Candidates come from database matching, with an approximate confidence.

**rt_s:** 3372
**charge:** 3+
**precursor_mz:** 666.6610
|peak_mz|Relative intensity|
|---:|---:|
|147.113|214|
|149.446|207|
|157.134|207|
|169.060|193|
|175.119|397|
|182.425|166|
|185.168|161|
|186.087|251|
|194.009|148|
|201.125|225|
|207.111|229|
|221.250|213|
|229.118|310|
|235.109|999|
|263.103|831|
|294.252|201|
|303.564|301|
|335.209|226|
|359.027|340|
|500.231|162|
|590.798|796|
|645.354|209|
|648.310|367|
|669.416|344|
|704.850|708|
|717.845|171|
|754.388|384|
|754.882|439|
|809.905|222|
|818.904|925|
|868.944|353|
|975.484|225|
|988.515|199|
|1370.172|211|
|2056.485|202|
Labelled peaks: 175.119 -> y1, 201.125 -> VE-CO internal, 229.118 -> VE internal, 235.109 -> a2, 263.103 -> b2, 335.209 -> y6^2, 590.798 -> y11^2, 648.310 -> y12^2, 669.416 -> y6, 704.850 -> y13^2, 754.388 -> y14^2, 809.905 -> y15-H2O^2, 818.904 -> y15^2
Candidate sequences:
  DFVEVLDGSHDDAPLRGR | 90%
Mods: none | Mass error: +0.5 ppm | Protein's organism: Bos taurus | Precursor neutral mass: 1996.961 Da | Residues whose order the peaks leave open: D1-F2, G8-D12, A13-G17

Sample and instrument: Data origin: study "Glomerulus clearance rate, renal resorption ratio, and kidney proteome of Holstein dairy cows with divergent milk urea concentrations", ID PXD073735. Derived from Bos taurus. The sample: strain: German Holstein; material: kidney cortex and medulla; medium: total mixed ration, 15% crude protein. The protein sample was treated with trypsin for digestion. Measurements were performed with Q Exactive HF as the instrument.